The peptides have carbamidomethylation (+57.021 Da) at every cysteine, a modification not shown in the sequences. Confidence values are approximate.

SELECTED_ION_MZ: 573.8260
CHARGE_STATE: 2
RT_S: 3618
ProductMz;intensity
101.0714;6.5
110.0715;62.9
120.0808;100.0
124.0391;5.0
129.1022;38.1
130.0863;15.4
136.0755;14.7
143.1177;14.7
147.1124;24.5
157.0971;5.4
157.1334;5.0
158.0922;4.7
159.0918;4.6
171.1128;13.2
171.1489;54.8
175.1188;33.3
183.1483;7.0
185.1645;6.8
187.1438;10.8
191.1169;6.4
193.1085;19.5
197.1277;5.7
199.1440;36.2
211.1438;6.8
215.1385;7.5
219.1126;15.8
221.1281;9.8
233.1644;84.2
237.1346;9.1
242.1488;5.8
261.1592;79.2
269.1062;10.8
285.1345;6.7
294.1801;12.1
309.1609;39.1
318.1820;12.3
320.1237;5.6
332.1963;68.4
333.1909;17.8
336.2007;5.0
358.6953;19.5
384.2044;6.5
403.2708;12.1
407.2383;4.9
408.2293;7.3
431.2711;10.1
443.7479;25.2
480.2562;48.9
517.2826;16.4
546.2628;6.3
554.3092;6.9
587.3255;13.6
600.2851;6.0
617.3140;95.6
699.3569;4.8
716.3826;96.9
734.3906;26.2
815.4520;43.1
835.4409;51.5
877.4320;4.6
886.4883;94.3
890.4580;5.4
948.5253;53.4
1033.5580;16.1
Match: LFAVVHFASR
Confidence in the match: high
Monoisotopic mass: 1145.6346 Da
Precursor mass error: +2.5 ppm
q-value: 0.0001
Species: Homo sapiens
Measured neutral mass: 1145.637 Da
Order not fixed by the main ion series: A8-S9
Assigned peaks: 110.07: immonium H, 120.08: immonium F, 143.12: internal AV-CO, 158.09: y1-NH3+, 171.11: internal AV, 175.12: y1+, 191.12: internal FA-CO, 219.11: internal FA, 233.16: a2+, 237.13: internal VH, 261.16: b2+, 285.13: internal HF, 309.16: y5++, 318.18: internal FAV, 332.20: b3+, 333.19: y3+, 336.20: internal VVH, 358.70: y6++, 384.20: internal VHF, 407.24: internal AVVH, 408.23: y7++, 443.75: y8++, 480.26: y4+, 517.28: y9++, 600.29: y5-NH3+, 617.31: y5+, 699.36: y6-NH3+, 716.38: y6+, 815.45: y7+, 886.49: y8+, 1033.56: y9+
Probable second peptide in the scan: VVITFNQGLR, 2+, precursor 573.84. Ions: 199.14: b2+, 587.33: y5+, 734.39: y6+, 835.44: y7+, 948.53: y8+

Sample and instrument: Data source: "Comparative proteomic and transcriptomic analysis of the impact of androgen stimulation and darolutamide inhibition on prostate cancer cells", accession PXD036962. The analysed material came from Homo sapiens. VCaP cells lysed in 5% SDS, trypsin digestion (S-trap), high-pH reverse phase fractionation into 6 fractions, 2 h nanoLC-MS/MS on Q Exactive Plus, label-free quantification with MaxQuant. Experimental condition: strain: VCaP; material: prostate cancer cell line. Cleaved with trypsin. Precursors were fragmented using HCD; instrument: Q Exactive Plus.